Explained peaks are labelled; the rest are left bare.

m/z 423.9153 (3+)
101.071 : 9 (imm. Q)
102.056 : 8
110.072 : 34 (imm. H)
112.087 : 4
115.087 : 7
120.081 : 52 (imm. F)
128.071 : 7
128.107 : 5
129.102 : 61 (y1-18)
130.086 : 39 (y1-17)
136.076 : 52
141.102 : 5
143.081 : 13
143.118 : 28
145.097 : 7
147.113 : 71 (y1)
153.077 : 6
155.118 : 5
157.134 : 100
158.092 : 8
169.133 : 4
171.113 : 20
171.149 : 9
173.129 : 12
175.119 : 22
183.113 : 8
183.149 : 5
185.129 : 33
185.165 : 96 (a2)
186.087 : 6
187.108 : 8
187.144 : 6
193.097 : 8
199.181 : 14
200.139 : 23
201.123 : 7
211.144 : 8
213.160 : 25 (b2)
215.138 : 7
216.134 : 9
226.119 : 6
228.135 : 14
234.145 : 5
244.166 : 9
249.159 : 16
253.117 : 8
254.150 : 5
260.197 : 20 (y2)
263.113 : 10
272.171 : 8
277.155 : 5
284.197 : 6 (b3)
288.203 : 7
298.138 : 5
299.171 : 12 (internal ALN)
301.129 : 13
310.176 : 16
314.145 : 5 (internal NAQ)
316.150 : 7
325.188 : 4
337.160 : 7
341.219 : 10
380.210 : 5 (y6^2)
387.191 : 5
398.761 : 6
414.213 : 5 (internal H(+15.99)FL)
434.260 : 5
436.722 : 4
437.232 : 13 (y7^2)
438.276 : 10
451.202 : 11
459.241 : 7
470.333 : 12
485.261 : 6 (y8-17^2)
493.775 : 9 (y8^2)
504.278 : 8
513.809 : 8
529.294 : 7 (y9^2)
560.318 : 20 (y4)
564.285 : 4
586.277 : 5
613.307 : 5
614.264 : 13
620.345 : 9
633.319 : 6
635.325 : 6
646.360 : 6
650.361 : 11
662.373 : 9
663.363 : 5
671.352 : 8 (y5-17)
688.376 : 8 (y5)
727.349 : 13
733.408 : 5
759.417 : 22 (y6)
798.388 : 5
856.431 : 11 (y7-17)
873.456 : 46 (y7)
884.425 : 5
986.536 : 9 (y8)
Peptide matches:
#1 IVALNAQH(+15.99)FLK	75%
Observed mass: 1268.724 Da

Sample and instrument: Material from Drosophila melanogaster was analysed. Digestion: trypsin. Which instrument and fragmentation? Q Exactive and HCD.